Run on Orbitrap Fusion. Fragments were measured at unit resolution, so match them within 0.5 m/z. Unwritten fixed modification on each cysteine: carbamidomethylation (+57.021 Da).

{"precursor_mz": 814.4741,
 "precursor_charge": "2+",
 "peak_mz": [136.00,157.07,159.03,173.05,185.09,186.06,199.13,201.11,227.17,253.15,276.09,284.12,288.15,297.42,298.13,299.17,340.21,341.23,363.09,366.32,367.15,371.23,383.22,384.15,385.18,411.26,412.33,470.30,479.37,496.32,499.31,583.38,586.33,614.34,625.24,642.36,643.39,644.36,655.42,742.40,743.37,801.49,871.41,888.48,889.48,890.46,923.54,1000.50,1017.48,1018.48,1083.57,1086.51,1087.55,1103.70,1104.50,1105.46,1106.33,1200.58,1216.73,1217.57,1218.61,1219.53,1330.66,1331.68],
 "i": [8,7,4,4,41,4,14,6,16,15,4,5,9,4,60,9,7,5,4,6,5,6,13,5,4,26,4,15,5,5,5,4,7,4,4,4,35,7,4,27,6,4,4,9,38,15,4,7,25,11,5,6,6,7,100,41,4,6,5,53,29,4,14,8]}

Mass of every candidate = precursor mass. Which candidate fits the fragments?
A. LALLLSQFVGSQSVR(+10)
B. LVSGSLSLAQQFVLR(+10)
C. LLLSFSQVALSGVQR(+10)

The answer is LALLLSQFVGSQSVR(+10), option A.

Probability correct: 0.99
Marked peaks: 157.07 -> a2, 185.09 -> y1 or b2, 284.12 -> y2, 298.13 -> b3, 371.23 -> y3, 383.22 -> a4, 411.26 -> b4, 412.33 -> b4 isotope, 496.32 -> a5, 499.31 -> y4, 583.38 -> a6, 586.33 -> y5, 625.24 -> y6-H2O, 643.39 -> y6, 644.36 -> y6 isotope, 742.40 -> y7, 743.37 -> y7 isotope, 871.41 -> y8-H2O, 889.48 -> y8, 890.46 -> y8 isotope, 1000.50 -> y9-NH3, 1017.48 -> y9, 1018.48 -> y9 isotope, 1086.51 -> y10-H2O, 1104.50 -> y10, 1105.46 -> y10 isotope, 1200.58 -> y11-NH3, 1217.57 -> y11, 1218.61 -> y11 isotope, 1330.66 -> y12, 1331.68 -> y12 isotope